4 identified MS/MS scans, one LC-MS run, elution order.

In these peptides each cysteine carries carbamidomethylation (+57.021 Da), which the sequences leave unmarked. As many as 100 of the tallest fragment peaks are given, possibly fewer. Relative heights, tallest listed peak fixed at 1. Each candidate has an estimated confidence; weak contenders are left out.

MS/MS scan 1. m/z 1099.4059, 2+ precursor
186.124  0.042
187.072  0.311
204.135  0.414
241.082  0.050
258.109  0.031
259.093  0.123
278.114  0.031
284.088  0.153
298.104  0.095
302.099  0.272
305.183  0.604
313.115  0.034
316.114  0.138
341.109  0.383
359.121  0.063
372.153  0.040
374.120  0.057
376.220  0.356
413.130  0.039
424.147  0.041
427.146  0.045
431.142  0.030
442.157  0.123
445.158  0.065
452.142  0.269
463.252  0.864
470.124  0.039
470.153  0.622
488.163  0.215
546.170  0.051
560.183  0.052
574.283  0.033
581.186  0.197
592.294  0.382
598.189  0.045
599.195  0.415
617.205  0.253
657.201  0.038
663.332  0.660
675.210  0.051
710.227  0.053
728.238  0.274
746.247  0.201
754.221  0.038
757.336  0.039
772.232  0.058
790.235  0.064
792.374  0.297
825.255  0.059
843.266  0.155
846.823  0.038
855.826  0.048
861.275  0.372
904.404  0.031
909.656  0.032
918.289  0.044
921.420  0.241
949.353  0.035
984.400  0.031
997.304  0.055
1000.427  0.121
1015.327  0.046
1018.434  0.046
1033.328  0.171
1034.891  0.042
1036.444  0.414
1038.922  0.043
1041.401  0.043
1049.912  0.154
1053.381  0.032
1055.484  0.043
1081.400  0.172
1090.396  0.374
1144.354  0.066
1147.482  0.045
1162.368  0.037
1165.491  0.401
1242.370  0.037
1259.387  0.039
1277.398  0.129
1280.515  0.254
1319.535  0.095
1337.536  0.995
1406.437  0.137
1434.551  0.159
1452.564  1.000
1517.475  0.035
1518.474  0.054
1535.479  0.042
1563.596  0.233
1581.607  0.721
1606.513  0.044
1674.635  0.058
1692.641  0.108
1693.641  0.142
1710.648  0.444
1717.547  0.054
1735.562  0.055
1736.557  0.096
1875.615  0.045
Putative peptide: EGDGEEEDGDEDEEAESATGK
Confidence: 99%
Competing matches: none
Mods: none
Formula: C83H124N22O48
Monoisotopic mass: 2196.7938 Da
Precursor mass error: +1.6 ppm
Matched intensity: 86%
Backbone bonds with an ion: 19 of 20
Protein: Prothymosin alpha (PTMA, P06454)
Protein positions: 69-89
Marked peaks: 186.124 is y2-H2O, 187.072 is b2, 204.135 is y2, 241.082 is internal-EE-H2O, 259.093 is internal-EE, 284.088 is b3-H2O, 298.104 is internal-GEE-H2O, 302.099 is b3, 305.183 is y3, 316.114 is internal-GEE, 341.109 is b4-H2O, 359.121 is b4, 374.120 is internal-EED, 376.220 is y4, 431.142 is internal-DGEE, 445.158 is internal-GEEE, 463.252 is y5, 470.153 is b5-H2O, 488.163 is b5, 574.283 is y6-H2O, 592.294 is y6, 599.195 is b6-H2O, 617.205 is b6, 663.332 is y7, 728.238 is b7-H2O, 746.247 is b7, 792.374 is y8, 843.266 is b8-H2O, 846.823 is y16-H2O++, 855.826 is y16++, 861.275 is b8, 918.289 is b9, 921.420 is y9, 1018.434 is y10-H2O, 1033.328 is b10, 1034.891 is y20++, 1036.444 is y10, 1090.396 is precursor-H2O++, 1144.354 is b11-H2O, 1147.482 is y11-H2O, 1162.368 is b11, 1165.491 is y11, 1259.387 is b12-H2O, 1277.398 is b12, 1280.515 is y12, 1319.535 is y13-H2O, 1337.536 is y13, 1406.437 is b13, 1434.551 is y14-H2O, 1452.564 is y14, 1517.475 is b14-H2O, 1518.474 is b14-H2O iso1, 1535.479 is b14, 1563.596 is y15-H2O, 1581.607 is y15, 1606.513 is b15, 1692.641 is y16-H2O, 1693.641 is y16-H2O iso1, 1710.648 is y16, 1717.547 is b16-H2O, 1735.562 is b16, 1736.557 is b16 iso1, 1875.615 is b18-H2O

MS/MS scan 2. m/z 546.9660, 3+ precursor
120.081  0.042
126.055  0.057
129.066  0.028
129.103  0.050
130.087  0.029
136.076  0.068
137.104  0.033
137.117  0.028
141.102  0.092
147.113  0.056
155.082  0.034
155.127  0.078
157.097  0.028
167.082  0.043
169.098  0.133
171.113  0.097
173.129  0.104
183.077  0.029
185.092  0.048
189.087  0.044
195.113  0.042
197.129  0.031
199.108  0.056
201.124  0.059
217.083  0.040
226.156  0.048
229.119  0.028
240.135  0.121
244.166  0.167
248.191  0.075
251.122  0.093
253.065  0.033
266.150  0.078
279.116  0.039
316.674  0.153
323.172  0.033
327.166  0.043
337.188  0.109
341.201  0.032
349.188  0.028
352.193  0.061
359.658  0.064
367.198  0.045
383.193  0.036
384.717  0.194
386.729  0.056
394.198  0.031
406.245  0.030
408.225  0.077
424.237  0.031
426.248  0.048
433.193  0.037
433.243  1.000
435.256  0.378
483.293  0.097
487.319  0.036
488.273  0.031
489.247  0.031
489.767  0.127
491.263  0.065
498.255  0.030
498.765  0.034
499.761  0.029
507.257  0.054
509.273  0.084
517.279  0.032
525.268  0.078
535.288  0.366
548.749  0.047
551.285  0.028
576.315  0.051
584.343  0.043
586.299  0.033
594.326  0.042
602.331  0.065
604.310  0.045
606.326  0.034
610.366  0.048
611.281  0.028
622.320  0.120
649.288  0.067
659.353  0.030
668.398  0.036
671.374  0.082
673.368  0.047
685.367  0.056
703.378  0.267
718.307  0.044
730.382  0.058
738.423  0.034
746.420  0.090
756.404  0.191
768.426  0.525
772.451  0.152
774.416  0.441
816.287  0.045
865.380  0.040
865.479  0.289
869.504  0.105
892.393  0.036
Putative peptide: TPPAPAPAAPPSTPAAPK
Confidence: 99%
Competing matches: none
Mods: none
Formula: C75H119N19O22
Monoisotopic mass: 1637.8777 Da
Precursor mass error: -0.9 ppm
Matched intensity: 59%
Backbone bonds with an ion: 11 of 17
Protein: Reticulon-4 (RTN4, Q9NQC3)
Protein positions: 160-177
Marked peaks: 129.103 is y1-H2O, 130.087 is y1-NH3, 141.102 is internal-PA-CO, 147.113 is y1, 157.097 is internal-PS-CO, 167.082 is internal-PS-H2O, 169.098 is internal-PA, 171.113 is a2, 185.092 is internal-PS, 189.087 is internal-ST, 195.113 is internal-PP, 199.108 is b2, 226.156 is y2-H2O, 240.135 is internal-APA, 244.166 is y2, 266.150 is internal-PPA, 337.188 is internal-PAPA, 349.188 is b4-H2O, 367.198 is b4, 383.193 is internal-PPST, 384.717 is y8++, 408.225 is internal-PAPAA, 424.237 is y9-H2O++, 433.243 is y9++, 483.293 is y5, 517.279 is b6-H2O, 525.268 is internal-PSTPAA, 535.288 is b6, 551.285 is internal-PPSTPA, 584.343 is y6, 671.374 is y7, 685.367 is b8-H2O, 703.378 is b8, 746.420 is a9, 756.404 is b9-H2O, 768.426 is y8, 774.416 is b9, 865.479 is y9

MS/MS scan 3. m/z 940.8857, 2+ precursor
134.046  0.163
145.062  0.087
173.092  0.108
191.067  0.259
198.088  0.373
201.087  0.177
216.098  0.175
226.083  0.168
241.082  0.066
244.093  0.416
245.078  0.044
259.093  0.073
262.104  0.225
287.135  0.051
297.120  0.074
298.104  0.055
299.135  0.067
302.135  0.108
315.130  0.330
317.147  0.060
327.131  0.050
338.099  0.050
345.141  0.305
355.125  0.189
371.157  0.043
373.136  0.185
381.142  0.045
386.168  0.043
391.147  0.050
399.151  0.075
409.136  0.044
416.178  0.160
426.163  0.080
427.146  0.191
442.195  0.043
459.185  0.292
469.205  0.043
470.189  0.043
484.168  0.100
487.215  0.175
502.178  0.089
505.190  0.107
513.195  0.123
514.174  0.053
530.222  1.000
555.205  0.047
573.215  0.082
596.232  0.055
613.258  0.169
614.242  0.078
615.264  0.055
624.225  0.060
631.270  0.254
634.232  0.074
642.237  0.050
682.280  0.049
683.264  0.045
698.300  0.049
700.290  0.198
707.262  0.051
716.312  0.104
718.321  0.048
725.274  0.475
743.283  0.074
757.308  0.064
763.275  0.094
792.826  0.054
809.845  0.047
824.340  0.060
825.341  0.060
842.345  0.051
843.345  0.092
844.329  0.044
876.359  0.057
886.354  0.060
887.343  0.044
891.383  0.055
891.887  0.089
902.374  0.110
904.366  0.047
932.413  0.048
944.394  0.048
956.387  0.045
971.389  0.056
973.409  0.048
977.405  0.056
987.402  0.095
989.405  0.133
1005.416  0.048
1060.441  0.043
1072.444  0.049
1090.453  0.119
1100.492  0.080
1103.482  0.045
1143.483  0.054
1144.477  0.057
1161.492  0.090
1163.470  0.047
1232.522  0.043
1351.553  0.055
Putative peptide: [Carbamyl]-TAENATSGETLEENEAGD
Confidence: 99%
Competing matches: none
Mods: carbamylation on the N-terminus
Formula: C72H113N21O38
Monoisotopic mass: 1879.7555 Da
Precursor mass error: +0.7 ppm
Matched intensity: 60%
Backbone bonds with an ion: 16 of 17
Protein: Proliferation-associated protein 2G4 (PA2G4, Q9UQ80)
Protein positions: 377-394
Marked peaks: 134.046 is y1, 145.062 is b1, 173.092 is internal-AT, 191.067 is y2, 198.088 is b2-H2O, 201.087 is internal-AE, 216.098 is b2, 241.082 is internal-EE-H2O, 244.093 is y3-H2O, 259.093 is internal-EE, 262.104 is y3, 287.135 is internal-NAT, 297.120 is internal-AEN-H2O, 315.130 is internal-AEN, 317.147 is a3, 327.131 is b3-H2O, 345.141 is b3, 373.136 is y4-H2O, 386.168 is internal-AENA, 391.147 is y4, 416.178 is internal-ENAT, 459.185 is b4, 502.178 is internal-EENE, 505.190 is y5, 513.195 is b5-NH3, 530.222 is b5, 613.258 is b6-H2O, 614.242 is b6-NH3, 631.270 is b6, 634.232 is y6, 700.290 is b7-H2O, 757.308 is b8-H2O, 763.275 is y7, 876.359 is y8, 886.354 is b9-H2O, 887.343 is b9-NH3, 904.366 is b9, 977.405 is y9, 987.402 is b10-H2O, 1005.416 is b10, 1100.492 is b11-H2O, 1163.470 is y11, 1351.553 is y13

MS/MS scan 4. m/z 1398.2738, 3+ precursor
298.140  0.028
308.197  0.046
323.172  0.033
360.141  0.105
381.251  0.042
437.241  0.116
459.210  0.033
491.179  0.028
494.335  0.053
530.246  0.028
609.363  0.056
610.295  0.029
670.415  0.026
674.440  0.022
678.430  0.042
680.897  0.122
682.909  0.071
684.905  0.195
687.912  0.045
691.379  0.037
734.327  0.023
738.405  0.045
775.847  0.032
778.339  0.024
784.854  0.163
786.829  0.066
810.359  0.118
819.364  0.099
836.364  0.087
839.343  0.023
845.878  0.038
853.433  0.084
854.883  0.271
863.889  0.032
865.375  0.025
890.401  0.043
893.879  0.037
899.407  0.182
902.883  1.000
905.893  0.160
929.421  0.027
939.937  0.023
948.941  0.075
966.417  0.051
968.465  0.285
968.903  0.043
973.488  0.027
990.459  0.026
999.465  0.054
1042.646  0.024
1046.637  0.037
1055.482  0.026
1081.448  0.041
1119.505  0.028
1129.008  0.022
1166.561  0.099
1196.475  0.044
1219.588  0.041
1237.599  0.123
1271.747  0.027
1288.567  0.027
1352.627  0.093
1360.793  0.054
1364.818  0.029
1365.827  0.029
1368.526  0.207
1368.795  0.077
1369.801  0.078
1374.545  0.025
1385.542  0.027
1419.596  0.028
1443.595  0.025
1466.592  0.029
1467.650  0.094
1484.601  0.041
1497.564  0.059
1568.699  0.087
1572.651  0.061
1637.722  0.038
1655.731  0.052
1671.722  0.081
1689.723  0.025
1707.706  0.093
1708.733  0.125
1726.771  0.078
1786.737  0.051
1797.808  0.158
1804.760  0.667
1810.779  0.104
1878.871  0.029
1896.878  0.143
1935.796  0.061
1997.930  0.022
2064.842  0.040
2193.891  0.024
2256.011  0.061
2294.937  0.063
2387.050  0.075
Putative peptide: [Acetyl]-LGLGIDEDDPTADDTSAAVTEEMPPLEGDDDTSRMEEVD
Confidence: 90%
Competing matches: none
Mods: acetylation on the N-terminus
Formula: C170H266N42O77S2
Monoisotopic mass: 4191.7631 Da
Precursor mass error: +8.7 ppm
Matched intensity: 36%
Backbone bonds with an ion: 13 of 38
Protein: Heat shock protein HSP 90-alpha (HSP90AA1, P07900)
Protein positions: 694-732
Marked peaks: 308.197 is b3-H2O, 360.141 is internal-TEE, 437.241 is internal-PPLE, 459.210 is internal-VTEE, 491.179 is internal-TEEM, 778.339 is y6, 865.375 is y7, 893.879 is y16-H2O++, 902.883 is y16++, 966.417 is y8, 1081.448 is y9, 1196.475 is y10, 1368.526 is y12, 1497.564 is y13, 1707.706 is y15, 1786.737 is y16-H2O, 1804.760 is y16, 1935.796 is y17, 2064.842 is y18, 2193.891 is y19, 2294.937 is y20

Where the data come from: Organism of origin: Homo sapiens. SILAC-labelled U2OS cells; tryptic digest; TiO2 phosphopeptide enrichment (two rounds); SCX fractionation into 5 fractions; LC-MS/MS on Q Exactive. Sample conditions: strain: U2OS; material: cells; time: 2 h; extract: TiO2 phosphopeptide enrichment; method: SILAC; Q Exactive; fraction: TiO2 round 2, SCX fraction 01. Ions fragmented via HCD.